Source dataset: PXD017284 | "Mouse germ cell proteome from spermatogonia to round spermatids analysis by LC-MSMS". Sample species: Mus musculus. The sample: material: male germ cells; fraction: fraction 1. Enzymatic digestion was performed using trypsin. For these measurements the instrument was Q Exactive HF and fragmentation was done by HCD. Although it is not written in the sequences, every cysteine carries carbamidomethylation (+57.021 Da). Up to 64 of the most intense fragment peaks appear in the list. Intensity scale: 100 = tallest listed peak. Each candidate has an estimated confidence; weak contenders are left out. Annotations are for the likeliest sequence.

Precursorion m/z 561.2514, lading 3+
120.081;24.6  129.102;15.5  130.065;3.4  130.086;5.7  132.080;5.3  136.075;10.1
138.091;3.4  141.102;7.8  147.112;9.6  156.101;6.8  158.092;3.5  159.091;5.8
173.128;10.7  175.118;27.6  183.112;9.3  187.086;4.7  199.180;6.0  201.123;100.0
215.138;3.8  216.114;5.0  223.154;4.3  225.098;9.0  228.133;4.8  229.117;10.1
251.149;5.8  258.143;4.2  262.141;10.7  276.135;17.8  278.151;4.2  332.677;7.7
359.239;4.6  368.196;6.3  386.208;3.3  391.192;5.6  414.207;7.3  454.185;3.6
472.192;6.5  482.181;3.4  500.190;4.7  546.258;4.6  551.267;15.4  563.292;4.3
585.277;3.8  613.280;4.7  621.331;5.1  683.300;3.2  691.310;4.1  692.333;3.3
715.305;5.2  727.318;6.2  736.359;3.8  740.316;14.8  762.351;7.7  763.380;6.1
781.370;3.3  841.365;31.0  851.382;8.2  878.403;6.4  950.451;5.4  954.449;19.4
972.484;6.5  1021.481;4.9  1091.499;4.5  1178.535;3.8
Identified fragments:
136.08 immonium Y
158.09 y1-NH3
175.12 y1
201.12 a2
215.14 int. LT
223.15 int. HL-CO
225.10 int. SH
229.12 b2
251.15 int. HL
258.14 a3
391.19 y3
546.26 y9²⁺
683.30 y5
727.32 y13²⁺
740.32 y6
841.37 y7
954.45 y8
1091.50 y9
1178.54 y10
Proposed peptide: DLGSMSHLTGYETDR, probability 99%
Mods: none
Chemical formula: C69H108N20O27S
Monoisotopic mass: 1680.7413 Da
Intensity explained: 47%
Bonds covered: 9 of 14
From protein: Ubiquinone biosynthesis monooxygenase COQ6, mitochondrial (Coq6, Q8R1S0)
Species: Mus musculus
Precursor neutral mass: 1680.732 Da
Order not shown by the fragments: D1-L2, G3-M5, Y11-E12, T13-D14